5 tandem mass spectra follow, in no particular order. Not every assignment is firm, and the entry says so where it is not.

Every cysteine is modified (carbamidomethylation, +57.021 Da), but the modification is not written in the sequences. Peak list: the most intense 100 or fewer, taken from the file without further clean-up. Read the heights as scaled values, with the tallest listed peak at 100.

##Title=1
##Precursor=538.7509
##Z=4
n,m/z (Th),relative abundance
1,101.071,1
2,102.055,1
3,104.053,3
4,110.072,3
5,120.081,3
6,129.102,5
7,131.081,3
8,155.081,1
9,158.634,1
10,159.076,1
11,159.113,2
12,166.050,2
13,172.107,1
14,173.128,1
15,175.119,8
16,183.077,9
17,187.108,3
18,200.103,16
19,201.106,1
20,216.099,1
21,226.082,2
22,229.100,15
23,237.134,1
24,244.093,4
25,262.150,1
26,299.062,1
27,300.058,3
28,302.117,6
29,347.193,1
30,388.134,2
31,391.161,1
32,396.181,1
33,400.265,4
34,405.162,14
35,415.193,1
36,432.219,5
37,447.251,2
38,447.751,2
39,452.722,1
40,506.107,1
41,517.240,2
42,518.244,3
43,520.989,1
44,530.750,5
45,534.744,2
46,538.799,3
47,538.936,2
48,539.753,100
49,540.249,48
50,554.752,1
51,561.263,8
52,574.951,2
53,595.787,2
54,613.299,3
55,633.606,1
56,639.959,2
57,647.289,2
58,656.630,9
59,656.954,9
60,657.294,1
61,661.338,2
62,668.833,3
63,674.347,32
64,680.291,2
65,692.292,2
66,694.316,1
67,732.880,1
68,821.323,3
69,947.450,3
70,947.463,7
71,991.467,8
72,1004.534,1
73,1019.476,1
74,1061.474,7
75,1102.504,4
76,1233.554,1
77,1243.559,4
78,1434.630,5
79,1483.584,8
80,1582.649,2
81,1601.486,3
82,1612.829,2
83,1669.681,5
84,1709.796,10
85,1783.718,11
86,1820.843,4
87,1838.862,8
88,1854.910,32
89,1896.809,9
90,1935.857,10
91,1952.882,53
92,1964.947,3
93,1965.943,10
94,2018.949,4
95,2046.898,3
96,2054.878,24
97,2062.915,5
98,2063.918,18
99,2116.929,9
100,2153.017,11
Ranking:
  AQNEFKDEAQSLSHS[Phospho]PKR: more likely than not, 80%
  AQNEFKDEAQSLS[Phospho]HSPKR: less likely, 15%
Positional isomers that this scan does not fully resolve.
Precursor neutral mass: 2150.974 Da
Fragment matches for the first candidate:
101.071: imm Q
102.055: imm E
110.072: imm H
120.081: imm F
172.107: a2+
175.119: y1+
183.077: b2-NH3+
200.103: b2+
201.106: b2+ isotope
216.099: internal QS
226.082: internal NE-H2O
244.093: internal NE
347.193: y6-H3PO4++
391.161: internal NEF
396.181: y6++
400.265: y3+
447.251: y8-H3PO4++
447.751: y8-H3PO4++ isotope
452.722: y7++
520.989: y17++++
595.787: y10++
668.833: y12-H3PO4++
694.316: y17+++
732.880: y13-H3PO4++
991.467: y8+
1102.504: y9-NH3+
1434.630: y12+
1709.796: y14+
1820.843: y15-H2O+
1854.910: y16-H3PO4+
1935.857: y16-NH3+
1952.882: y16+
2062.915: y17-H2O+
2063.918: y17-NH3+

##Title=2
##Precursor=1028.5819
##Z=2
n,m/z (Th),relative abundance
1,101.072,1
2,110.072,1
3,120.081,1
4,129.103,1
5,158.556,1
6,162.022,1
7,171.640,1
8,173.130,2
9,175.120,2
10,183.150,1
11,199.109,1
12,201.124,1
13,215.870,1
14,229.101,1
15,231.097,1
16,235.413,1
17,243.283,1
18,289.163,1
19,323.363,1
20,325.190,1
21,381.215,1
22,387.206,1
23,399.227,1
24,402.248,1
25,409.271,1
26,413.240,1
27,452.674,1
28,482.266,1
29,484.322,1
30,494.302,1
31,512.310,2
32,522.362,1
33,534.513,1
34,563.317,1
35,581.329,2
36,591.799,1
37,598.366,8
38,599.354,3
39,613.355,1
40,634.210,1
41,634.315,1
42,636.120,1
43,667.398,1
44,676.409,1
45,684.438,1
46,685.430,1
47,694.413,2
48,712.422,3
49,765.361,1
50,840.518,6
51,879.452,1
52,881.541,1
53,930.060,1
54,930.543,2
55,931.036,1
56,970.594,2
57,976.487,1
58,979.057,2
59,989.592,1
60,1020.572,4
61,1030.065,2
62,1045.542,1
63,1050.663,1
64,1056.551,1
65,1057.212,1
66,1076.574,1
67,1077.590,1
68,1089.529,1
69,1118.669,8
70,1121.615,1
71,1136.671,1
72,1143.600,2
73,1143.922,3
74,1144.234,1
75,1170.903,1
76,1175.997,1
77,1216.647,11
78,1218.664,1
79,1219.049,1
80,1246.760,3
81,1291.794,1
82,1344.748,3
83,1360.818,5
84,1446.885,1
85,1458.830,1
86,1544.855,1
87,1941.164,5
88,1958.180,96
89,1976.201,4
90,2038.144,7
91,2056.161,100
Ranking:
  VPTTLSIKPLGAIS[Phospho]PVLNR: highly likely, 85%
Modifications: phosphorylation on S14
Elemental formula: C90H159N24O28P
Precursor neutral mass: 2055.149 Da
Order not fixed by the main ion series: P2-T4, S6-I7, P9-L10, G11-I13, P15-V16
Fragment matches:
175.120: y1+
289.163: y2+
381.215: b4-H2O+
399.227: b4+
402.248: y3+
494.302: b5-H2O+
512.310: b5+
581.329: b6-H2O+
598.366: y5+
667.398: y6-H3PO4+
694.413: b7-H2O+
712.422: b7+
765.361: y6+
840.518: b8+
881.541: y17-H3PO4++
930.060: y18-H3PO4++
979.057: y18++
1050.663: b10+
1118.669: y11-H3PO4+
1216.647: y11+
1246.760: y12-H3PO4+
1291.794: b13+
1344.748: y12+
1360.818: b14-H3PO4+
1446.885: y14-H3PO4+
1544.855: y14+
2056.161: prec+

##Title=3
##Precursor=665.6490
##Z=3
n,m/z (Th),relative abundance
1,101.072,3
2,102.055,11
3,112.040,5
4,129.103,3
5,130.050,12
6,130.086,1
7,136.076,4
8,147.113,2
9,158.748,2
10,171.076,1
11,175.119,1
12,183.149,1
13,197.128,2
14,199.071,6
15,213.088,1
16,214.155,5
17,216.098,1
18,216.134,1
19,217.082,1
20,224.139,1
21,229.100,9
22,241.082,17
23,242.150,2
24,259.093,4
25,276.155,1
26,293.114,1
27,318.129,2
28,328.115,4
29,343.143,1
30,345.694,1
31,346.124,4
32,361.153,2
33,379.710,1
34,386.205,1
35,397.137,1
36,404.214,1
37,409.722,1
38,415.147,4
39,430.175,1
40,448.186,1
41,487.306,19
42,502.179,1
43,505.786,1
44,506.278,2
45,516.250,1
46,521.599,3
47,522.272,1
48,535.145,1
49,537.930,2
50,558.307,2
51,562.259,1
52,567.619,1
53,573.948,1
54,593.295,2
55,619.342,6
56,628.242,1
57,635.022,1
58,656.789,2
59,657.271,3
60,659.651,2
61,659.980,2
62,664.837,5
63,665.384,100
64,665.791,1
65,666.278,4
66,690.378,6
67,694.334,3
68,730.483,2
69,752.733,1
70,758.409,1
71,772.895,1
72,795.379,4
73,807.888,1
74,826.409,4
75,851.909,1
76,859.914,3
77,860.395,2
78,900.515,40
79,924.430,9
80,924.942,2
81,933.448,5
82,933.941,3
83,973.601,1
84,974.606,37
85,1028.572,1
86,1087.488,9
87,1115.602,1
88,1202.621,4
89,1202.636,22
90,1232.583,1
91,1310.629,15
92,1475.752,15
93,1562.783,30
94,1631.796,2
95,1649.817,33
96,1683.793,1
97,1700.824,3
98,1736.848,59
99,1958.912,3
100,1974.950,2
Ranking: no peptide assigned
Precursor neutral mass: 1993.925 Da

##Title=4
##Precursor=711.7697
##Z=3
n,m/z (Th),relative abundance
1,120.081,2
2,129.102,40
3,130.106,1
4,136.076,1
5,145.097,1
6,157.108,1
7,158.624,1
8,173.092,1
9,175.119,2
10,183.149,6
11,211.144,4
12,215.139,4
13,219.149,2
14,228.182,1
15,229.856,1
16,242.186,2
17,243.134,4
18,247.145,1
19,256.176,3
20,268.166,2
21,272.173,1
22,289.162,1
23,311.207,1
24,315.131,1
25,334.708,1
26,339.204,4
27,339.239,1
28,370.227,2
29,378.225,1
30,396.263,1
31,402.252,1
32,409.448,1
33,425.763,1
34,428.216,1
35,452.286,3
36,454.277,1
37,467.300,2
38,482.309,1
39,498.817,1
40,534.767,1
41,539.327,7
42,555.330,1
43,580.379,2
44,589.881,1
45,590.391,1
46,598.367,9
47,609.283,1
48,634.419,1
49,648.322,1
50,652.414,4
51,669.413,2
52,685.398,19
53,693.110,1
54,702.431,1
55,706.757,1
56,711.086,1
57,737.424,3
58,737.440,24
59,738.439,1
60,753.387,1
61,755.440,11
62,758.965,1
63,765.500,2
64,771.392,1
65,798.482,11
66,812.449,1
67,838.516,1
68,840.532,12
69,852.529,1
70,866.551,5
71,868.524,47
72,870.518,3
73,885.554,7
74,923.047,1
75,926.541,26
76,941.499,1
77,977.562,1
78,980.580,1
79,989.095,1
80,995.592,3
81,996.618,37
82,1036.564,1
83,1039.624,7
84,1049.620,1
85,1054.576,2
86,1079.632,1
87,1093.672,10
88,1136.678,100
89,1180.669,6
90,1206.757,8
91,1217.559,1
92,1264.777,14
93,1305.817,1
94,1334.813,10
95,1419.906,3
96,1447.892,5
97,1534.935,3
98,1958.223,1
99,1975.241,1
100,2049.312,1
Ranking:
  RVPTTLSIKPLGAISPVLNR via the M+1 peak: almost certain, 99%
Modifications: none
Elemental formula: C96H170N28O26
Precursor neutral mass: 2132.287 Da (M+1 peak)
Order not fixed by the main ion series: R1-V2, P3-T4, G12-A13, P16-L18
Fragment matches:
157.108: y1-H2O+
175.119: y1+
183.149: internal PL-CO
211.144: internal PL
215.139: internal TL
228.182: a2+
242.186: internal IK
256.176: b2+
268.166: internal PLG
289.162: y2+
334.708: b6++
339.204: internal PLGA
339.239: internal IKP
378.225: b7++
396.263: internal KPLG
425.763: b8-H2O++
452.286: internal PLGAI
454.277: b4+
498.817: b9++
555.330: b5+
598.367: y5+
685.398: y6+
737.424: b7-H2O+
755.440: b7+
758.965: b15-H2O++
798.482: y7+
840.532: a8+
868.524: b8+
926.541: y9+
996.618: b9+
1039.624: y10+
1093.672: b10+
1136.678: y11+
1206.757: b11+
1264.777: y12+
1334.813: b13+
1419.906: a14+
1447.892: b14+
1534.935: b15+

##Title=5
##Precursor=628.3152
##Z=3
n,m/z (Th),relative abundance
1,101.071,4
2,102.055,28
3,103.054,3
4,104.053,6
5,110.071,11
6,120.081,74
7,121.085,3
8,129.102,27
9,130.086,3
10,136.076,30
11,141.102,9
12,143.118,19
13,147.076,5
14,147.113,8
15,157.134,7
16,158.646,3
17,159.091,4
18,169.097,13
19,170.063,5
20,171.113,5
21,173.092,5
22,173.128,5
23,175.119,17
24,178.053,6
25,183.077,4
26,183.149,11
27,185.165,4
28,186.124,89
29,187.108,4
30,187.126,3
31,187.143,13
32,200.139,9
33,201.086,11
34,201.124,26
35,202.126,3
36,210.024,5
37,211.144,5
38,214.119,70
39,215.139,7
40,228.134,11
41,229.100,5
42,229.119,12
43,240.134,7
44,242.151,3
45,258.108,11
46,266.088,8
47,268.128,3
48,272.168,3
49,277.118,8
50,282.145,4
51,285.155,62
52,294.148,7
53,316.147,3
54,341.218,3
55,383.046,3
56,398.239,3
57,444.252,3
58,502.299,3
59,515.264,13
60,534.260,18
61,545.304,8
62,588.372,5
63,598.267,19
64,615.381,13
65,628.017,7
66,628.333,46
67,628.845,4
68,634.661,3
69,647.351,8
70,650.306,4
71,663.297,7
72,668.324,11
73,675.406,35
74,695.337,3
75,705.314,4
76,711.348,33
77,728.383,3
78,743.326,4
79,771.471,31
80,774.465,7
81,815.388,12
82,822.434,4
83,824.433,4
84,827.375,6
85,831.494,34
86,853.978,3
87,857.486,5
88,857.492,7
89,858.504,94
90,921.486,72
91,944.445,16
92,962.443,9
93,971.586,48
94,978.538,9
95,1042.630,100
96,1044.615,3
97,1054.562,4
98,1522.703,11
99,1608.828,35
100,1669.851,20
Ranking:
  EAVEKEFEPLLNW[Trp->Kynurenin]M[Oxidation]K: highly likely, 90%
Modifications: oxidation to kynurenine on W13 and oxidation on M14
Elemental formula: C85H131N19O27S
Precursor neutral mass: 1881.924 Da
Order not fixed by the main ion series: E1-A2, V3-E8, N12-W13
Fragment matches:
102.055: a1+
104.053: imm M
120.081: imm F
121.085: imm F isotope
129.102: y1-H2O+
130.086: y1-NH3+
147.113: y1+
159.091: imm W
173.092: a2+
183.077: b2-H2O+
201.086: b2+
277.118: y2-NH3+
282.145: b3-H2O+
294.148: y2+
341.218: internal LLN
598.267: y4+
647.351: y5-CH4SO+
668.324: b6-H2O+
711.348: y5+
815.388: b7-H2O+
824.433: y6+
857.486: y7-CH4SO+
921.486: y7+
962.443: b8+

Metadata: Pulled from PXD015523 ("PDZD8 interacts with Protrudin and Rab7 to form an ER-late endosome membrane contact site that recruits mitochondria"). The sample under study is from Homo sapiens. DSP-crosslinked HCT116 lysates; antibody pull-down on protein G magnetic beads, on-column trypsin digestion, C18 StageTips; 50 cm PepMap column, 140 min gradient, Q Exactive Plus, data-dependent top-10 HCD; MaxQuant/Andromeda peak lists. enzyme=trypsin. Instrument | Q Exactive Plus. Where isotope peaks gave a fragment's charge, it was converted to its singly charged m/z.